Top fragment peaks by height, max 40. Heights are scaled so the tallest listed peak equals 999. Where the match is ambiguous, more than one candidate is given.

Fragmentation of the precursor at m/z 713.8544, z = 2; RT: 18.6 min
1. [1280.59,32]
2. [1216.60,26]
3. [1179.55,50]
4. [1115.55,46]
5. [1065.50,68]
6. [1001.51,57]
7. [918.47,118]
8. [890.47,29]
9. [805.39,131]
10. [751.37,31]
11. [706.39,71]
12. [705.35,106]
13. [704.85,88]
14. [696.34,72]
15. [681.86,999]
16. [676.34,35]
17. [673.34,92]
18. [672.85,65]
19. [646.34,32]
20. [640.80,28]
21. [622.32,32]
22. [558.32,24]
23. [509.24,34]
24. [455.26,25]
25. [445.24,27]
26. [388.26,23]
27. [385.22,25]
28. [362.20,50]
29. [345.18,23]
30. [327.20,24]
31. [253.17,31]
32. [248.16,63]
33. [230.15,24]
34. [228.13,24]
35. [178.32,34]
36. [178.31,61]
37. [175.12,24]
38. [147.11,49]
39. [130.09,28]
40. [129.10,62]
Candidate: LRDYQELM(+15.99)NTK
Est. probability: 0.99
Precursor mass error: +1.4 ppm | Share of listed intensity explained: 81% | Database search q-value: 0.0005 | Protein match: Keratin, type II cytoskeletal 1 (KRT1, P04264) | Residues: 462-472 | Termini: one end was not made by the enzyme
Annotated peaks:
- y1-H2O, 129.10
- y1-NH3, 130.09
- y1, 147.11
- y2-H2O, 230.15
- y2, 248.16
- b2-NH3, 253.17
- y3-NH3, 345.18
- y3, 362.20
- b3, 385.22
- y4-CH4SO, 445.24
- y4, 509.24
- y5-CH4SO, 558.32
- y5, 622.32
- b10^2+, 640.80
- b5, 676.34
- prec-CH4SO^2+, 681.86
- prec-H2O^2+, 704.85
- prec-NH3^2+, 705.35
- y6, 751.37
- b6, 805.39
- a7, 890.47
- b7, 918.47
- b8-CH4SO, 1001.51
- b8, 1065.50
- b9-CH4SO, 1115.55
- b9, 1179.55
- b10-CH4SO, 1216.60
- b10, 1280.59

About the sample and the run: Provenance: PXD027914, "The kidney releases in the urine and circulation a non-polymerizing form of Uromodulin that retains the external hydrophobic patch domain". Species sampled: Homo sapiens. Sample details: method: Orbitrap Fusion Lumos, trypsin digest, EThcD. Protease used: trypsin. Fragmented by HCD.